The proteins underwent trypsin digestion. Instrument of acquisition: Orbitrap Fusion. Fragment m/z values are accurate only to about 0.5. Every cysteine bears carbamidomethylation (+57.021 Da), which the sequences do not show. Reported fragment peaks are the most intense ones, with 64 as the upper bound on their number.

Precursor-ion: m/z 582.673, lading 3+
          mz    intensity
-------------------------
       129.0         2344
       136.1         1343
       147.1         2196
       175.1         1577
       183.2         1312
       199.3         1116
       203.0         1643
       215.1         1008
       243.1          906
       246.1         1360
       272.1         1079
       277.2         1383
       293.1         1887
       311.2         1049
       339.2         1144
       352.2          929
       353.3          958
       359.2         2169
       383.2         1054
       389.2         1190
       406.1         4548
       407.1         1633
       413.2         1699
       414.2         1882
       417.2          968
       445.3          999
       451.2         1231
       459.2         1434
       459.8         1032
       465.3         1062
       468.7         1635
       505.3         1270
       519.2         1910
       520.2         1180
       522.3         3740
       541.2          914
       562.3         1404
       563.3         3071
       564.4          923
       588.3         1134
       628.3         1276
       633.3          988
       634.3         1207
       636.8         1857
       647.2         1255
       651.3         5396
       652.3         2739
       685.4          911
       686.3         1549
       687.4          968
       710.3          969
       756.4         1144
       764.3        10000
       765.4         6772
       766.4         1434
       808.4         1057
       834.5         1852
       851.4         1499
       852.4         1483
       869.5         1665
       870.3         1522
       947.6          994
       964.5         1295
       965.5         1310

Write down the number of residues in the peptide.
15 residues.

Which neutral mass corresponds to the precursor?
A neutral mass of 1744.997 Da follows from (m/z − 1.00728) × 3.

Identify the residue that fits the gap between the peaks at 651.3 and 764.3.
A residue mass of 113.1, that of leucine or isoleucine (L/I), matches the observed gap of 113.0.

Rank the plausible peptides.
1. QLKPISDSLLEYLVK | confident

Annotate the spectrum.
y(6) 764.3
y(5) 651.3
y(4) 522.3
b(5)-NH3 563.3
y(5) M+1 652.3
y(1) 147.1
y(3) 359.2
b(8) 869.5
b(8)-H2O 851.4
y(2) 246.1
imm. Y 136.1
y(8) 964.5
y(4)-NH3 505.3
y(5)-NH3 634.3
y(5)-H2O 633.3
b(3)-H2O 352.2
b(5)-NH3 M+1 564.4

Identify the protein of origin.
Uncharacterized AAA domain-containing protein ycf46 (Tery_2214, Q112Y1), residues 439 to 453.

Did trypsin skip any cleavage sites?
The peptide contains none.

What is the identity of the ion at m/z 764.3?
m/z 764.3 represents y(6), namely the last 6 residues (LEYLVK), charge 1+.